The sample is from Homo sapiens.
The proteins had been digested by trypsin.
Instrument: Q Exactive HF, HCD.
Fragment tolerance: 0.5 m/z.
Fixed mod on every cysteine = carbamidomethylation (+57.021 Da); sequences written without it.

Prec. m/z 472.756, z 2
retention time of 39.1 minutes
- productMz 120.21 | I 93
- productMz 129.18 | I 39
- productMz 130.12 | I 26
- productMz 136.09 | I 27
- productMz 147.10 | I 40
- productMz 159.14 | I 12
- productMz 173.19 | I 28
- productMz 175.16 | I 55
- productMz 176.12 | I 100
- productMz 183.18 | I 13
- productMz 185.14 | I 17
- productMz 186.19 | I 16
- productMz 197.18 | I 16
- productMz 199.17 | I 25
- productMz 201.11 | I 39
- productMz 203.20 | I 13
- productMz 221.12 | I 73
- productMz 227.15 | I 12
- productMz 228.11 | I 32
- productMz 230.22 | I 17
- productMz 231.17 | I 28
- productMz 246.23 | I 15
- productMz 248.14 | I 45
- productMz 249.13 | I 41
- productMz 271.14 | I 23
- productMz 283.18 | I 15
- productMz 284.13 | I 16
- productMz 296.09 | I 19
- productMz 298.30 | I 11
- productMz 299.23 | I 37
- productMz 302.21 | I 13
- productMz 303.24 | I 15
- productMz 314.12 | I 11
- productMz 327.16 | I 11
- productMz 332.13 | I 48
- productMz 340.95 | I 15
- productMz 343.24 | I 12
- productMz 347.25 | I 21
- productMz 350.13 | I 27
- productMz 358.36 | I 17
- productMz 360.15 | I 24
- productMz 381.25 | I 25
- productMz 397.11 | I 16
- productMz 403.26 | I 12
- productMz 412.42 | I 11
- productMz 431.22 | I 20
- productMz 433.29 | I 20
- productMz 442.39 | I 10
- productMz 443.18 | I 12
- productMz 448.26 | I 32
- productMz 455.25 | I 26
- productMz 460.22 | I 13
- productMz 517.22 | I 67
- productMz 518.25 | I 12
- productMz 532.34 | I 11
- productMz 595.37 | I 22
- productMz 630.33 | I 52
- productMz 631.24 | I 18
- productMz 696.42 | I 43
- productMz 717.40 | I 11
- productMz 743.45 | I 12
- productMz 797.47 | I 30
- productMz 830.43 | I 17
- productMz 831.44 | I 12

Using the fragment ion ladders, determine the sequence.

For the precursor at m/z 472.756 in charge state 2+, the neutral mass is 943.497 Da.

Here is the y series, read from the C-terminus and starting from water plus a proton (19.018):
y1 147.10: +128.08 = K/Q
y2 248.14: +101.04 = T
y3 347.25: +99.11 = V
y4 448.26: +101.01 = T
y5 595.37: +147.11 = F
y6 696.42: +101.05 = T
y7 797.47: +101.05 = T
Last y ion to MH+: 147.03 = F

The match is the peptide FTTFTVTK. Its calculated mass is 943.501 Da. The mass differences alone cannot distinguish K from Q.

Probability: 99%
Annotation: y1-H2O at 129.18 | y1 at 147.10 | a2 at 221.12 | b2-H2O or y2-NH3 at 231.17 | y2 at 248.14 | y5²⁺ at 298.30 | b3-H2O at 332.13 | y3 at 347.25 | b3 at 350.13 | y4-NH3 at 431.22 | y4 at 448.26 | y5 at 595.37 | y6 at 696.42 | y7 at 797.47